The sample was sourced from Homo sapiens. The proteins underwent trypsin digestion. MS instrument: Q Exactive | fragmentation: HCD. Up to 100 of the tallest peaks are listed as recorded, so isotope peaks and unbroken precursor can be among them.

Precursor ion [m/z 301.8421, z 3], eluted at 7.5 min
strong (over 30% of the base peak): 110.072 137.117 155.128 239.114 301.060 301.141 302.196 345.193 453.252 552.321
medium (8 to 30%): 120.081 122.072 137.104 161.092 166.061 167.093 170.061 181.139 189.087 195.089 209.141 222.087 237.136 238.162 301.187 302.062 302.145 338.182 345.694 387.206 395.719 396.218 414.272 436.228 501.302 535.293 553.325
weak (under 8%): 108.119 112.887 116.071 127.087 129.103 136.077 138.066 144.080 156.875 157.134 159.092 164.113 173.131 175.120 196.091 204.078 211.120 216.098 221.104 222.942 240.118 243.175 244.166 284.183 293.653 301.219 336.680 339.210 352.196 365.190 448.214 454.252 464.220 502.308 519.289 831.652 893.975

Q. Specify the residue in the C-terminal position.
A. Arginine [R].

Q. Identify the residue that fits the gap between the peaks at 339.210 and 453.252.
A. It works out to 114.042, which fits asparagine (N) (residue mass 114.043).

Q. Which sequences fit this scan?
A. LTHVNTGR(+6)
Assignment confidence: confident

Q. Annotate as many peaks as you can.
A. y1+ +R(+6) (181.139); y2+ +G (238.162); y3+ +T (339.210); y4+ +N (453.252); y5+ +V (552.321); y6++ +H (345.193); y7++ +T (395.719); b3+ +LTH (352.196); y1-NH3+ (164.113); y4-NH3+ (436.228); y5-NH3+ (535.293); y6-NH3++ (336.680); y7-NH3++ (387.206); int HV-CO (209.141); int TH-CO (211.120); int NT (216.098); int TH-H2O (221.104); int HV (237.136); int TH (239.114); int THV (338.182); imm H (110.072); int TH iso1 (240.118); y6++ iso1 (345.694); y7++ iso1 (396.218); y4+ iso1 (454.252); y5+ iso1 (553.325)

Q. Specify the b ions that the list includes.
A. b3.

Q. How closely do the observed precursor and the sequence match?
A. Computed m/z 301.8416, giving +1.7 ppm error.

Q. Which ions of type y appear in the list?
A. y1, y2, y3, y4, y5, y6 and y7.